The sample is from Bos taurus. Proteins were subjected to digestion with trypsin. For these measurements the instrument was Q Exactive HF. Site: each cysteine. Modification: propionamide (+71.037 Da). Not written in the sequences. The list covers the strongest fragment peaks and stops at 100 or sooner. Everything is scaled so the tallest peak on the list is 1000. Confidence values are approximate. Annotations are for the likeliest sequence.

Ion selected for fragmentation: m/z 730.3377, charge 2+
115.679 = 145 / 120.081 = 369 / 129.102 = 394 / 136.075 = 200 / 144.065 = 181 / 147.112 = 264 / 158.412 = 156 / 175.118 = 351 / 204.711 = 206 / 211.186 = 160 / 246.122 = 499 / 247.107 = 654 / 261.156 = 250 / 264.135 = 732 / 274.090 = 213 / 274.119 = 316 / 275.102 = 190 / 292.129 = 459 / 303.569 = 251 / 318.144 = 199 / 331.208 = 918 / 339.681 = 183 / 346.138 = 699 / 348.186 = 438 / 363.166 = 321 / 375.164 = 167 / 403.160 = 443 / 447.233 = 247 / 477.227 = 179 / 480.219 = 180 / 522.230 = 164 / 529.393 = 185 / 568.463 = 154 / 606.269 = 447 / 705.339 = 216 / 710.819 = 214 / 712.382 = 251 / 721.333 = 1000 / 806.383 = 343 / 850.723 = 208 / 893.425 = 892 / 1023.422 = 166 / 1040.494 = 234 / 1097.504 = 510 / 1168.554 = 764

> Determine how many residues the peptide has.
Number of residues: 13.

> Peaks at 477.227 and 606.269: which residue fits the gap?
The residue matching the gap of 129.042 is glutamate (E), residue mass 129.043.

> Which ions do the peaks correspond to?
147.112 [y1]; 261.156 [y2]; 348.186 [y3]; 477.227 [y4]; 606.269 [y5]; 705.339 [y6]; 806.383 [y7]; 893.425 [y8]; 1040.494 [y9]; 1097.504 [y10]; 1168.554 [y11]; 292.129 [b2]; 363.166 [b3]; 129.102 [y1-18]; 274.119 [b2-18]; 275.102 [b2-17]; 346.138 [b3-17]; 403.160 [b4-17]; 264.135 [a2]; 721.333 [prec-18^2+]; 120.081 [immonium F]; 136.075 [immonium Y]

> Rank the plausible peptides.
QYAGFSTVEESNK (firm, 99%)